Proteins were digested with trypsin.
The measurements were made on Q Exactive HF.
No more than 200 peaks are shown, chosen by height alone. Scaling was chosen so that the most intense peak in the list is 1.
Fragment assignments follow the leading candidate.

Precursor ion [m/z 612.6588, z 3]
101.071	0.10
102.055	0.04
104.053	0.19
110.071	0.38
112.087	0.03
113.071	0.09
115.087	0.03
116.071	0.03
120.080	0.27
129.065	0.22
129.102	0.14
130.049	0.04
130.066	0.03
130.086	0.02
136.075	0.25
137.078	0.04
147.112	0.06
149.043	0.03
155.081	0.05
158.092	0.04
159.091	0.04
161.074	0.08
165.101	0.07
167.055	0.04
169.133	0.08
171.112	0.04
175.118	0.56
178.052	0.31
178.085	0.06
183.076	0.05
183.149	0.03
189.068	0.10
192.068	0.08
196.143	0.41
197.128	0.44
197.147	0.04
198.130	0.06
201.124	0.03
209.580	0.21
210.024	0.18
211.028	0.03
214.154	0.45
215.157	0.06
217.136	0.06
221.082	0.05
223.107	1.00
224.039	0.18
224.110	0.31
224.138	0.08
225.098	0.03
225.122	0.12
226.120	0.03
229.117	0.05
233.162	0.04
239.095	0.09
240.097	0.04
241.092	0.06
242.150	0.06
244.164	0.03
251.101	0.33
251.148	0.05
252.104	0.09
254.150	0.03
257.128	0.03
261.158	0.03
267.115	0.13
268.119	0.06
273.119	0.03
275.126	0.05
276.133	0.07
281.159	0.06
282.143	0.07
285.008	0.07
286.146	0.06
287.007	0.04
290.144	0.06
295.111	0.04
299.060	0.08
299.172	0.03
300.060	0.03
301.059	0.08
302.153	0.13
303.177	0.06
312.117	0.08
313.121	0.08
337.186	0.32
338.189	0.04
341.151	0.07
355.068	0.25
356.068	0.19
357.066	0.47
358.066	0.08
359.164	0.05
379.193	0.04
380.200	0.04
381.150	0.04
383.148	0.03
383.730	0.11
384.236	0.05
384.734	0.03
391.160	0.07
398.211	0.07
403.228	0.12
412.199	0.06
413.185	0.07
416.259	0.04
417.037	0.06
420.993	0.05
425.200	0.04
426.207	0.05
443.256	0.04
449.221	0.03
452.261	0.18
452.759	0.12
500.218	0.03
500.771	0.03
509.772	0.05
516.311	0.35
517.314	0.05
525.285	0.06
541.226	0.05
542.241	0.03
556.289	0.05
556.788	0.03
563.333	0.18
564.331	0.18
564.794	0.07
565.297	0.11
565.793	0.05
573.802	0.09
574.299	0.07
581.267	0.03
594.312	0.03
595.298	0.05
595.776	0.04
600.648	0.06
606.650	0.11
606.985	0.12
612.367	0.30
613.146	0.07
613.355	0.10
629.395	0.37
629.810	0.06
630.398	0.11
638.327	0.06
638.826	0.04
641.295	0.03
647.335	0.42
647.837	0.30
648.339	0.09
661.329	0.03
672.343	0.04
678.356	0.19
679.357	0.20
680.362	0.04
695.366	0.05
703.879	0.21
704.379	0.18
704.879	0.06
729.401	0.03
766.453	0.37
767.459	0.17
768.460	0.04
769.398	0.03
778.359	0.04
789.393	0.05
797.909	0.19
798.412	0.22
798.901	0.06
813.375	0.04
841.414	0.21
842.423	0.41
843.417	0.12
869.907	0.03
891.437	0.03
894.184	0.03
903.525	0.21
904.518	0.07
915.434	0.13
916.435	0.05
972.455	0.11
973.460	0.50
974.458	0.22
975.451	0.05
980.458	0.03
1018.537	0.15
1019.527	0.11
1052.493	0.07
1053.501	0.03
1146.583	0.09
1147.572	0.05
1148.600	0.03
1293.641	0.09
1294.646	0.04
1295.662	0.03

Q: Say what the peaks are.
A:
y1	175.118
y2	290.144
y3	403.228
y4	516.311
y5	629.395
y6	766.453
y6²⁺	383.730
y7²⁺	452.261
y8	1018.537
y8²⁺	509.772
y9²⁺	573.802
y10²⁺	647.335
y11²⁺	703.879
y12²⁺	769.398
y13²⁺	797.909
b2	242.150
b3	299.172
y1-NH3	158.092
y2-NH3	273.119
y7-H2O²⁺	443.256
y8-H2O²⁺	500.771
y9-H2O²⁺	564.794
y10-H2O²⁺	638.327
y11-NH3²⁺	695.366
y13-NH3²⁺	789.393
b2-H2O	224.138
b2-NH3	225.122
b3-H2O	281.159
b3-NH3	282.143
b4-H2O	412.199
b4-NH3	413.185
b5-H2O	525.285
b8-H2O	915.434
b9-H2O	1052.493
b10-NH3²⁺	595.776
a1	101.071
a2	214.154
parent-H2O³⁺	606.650
int IGM	302.153
int QDH	381.150
int FQD	391.160
int GMIF	449.221
Imm-M	104.053
Imm-H	110.071
Imm-R-NH3	112.087
Imm-F	120.080
a2+i	215.157
y7²⁺+i	452.759
y4+i	517.314
y9²⁺+i	574.299
parent-H2O³⁺+i	606.985
y5+i	630.398
y10-H2O²⁺+i	638.826
y10²⁺+i	647.837
y10²⁺+2i	648.339
y11²⁺+i	704.379
y11²⁺+2i	704.879
y6+i	767.459
y6+2i	768.460
y13²⁺+i	798.412
b8-H2O+i	916.435
b9-H2O+i	1053.501

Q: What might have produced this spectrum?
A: QIGMIFQDHHLLLDR (very high)
Probable co-eluting peptide: SYMYDFIQR/2 at m/z 611.78, with b2 251.101, y2 303.177, y3 416.259, y5 678.356, y6 841.414, y7 972.455